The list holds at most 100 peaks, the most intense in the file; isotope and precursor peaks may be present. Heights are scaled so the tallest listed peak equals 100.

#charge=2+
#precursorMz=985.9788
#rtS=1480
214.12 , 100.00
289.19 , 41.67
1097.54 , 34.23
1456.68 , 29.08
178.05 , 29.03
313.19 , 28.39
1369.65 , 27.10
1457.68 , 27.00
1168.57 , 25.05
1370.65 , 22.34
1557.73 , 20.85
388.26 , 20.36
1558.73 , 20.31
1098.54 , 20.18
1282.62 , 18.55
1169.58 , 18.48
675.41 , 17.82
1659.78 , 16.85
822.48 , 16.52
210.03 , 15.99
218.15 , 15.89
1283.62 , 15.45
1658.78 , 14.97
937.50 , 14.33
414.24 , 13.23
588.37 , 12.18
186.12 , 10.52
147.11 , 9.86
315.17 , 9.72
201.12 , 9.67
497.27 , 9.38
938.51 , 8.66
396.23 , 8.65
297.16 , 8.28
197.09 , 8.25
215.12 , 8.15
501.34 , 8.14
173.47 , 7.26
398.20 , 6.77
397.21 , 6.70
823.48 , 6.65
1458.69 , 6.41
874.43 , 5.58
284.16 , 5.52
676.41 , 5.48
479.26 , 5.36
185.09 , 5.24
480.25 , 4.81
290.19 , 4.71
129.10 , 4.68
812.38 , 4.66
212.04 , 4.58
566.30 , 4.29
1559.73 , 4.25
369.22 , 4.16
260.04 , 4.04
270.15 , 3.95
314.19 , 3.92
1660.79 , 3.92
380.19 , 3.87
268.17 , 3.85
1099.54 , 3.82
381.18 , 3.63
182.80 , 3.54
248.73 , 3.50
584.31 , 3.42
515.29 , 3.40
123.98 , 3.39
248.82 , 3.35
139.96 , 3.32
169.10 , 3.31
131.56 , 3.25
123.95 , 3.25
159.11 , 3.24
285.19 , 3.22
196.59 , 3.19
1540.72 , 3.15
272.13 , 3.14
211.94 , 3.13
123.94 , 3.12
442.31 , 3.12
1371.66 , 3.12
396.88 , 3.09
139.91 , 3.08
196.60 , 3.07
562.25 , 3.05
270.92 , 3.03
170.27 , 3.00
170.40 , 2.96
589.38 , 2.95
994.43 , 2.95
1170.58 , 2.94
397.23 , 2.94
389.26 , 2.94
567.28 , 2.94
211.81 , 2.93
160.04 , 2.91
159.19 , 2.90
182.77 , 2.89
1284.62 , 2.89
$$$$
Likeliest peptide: VNVTTSSNAC(cam)DFSSLVAAK 99%
PTMs: carbamidomethylation on C10
Chemical formula: C82H135N23O31S
Error: +0.8 ppm
Explained intensity: 79%
Bonds covered: 17 of 18
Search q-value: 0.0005
Protein: D-3-phosphoglycerate dehydrogenase (serA, Q1PZY1)
Species: Kuenenia stuttgartiensis
Measured neutral mass: 1969.943 Da
Residues the ladder does not order: V1-N2
Peak identities:
- 129.10: y1-H2O
- 147.11: y1
- 186.12: a2
- 197.09: b2-NH3
- 201.12: y2-NH3
- 214.12: b2
- 215.12: b2 M+1
- 218.15: y2
- 285.19: a3
- 289.19: y3
- 290.19: y3 M+1
- 297.16: NVT-H2O internal
- 313.19: b3
- 314.19: b3 M+1
- 315.17: NVT internal
- 388.26: y4
- 389.26: y4 M+1
- 396.23: b4-H2O
- 397.21: b4-NH3
- 397.23: b4-H2O M+1
- 414.24: b4
- 497.27: b5-H2O
- 501.34: y5
- 515.29: b5
- 584.31: b6-H2O
- 588.37: y6
- 589.38: y6 M+1
- 675.41: y7
- 676.41: y7 M+1
- 822.48: y8
- 823.48: y8 M+1
- 874.43: b9
- 937.50: y9
- 938.51: y9 M+1
- 1097.54: y10
- 1098.54: y10 M+1
- 1099.54: y10 M+2
- 1168.57: y11
- 1169.58: y11 M+1
- 1170.58: y11 M+2
- 1282.62: y12
- 1283.62: y12 M+1
- 1284.62: y12 M+2
- 1369.65: y13
- 1370.65: y13 M+1
- 1371.66: y13 M+2
- 1456.68: y14
- 1457.68: y14 M+1
- 1458.69: y14 M+2
- 1557.73: y15
- 1558.73: y15 M+1
- 1559.73: y15 M+2
- 1658.78: y16
- 1659.78: y16 M+1
- 1660.79: y16 M+2

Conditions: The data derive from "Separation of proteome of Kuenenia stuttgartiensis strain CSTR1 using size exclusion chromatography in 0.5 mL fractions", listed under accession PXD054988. Sample from Candidatus Kuenenia stuttgartensis. The sample: run type: fraction series; strain: CSTR1; material: cell extract; extract: size exclusion fraction F17 (0.5 mL); fraction: F17. Enzymatic digestion was performed using trypsin. Data were collected with HCD fragmentation on Orbitrap Fusion.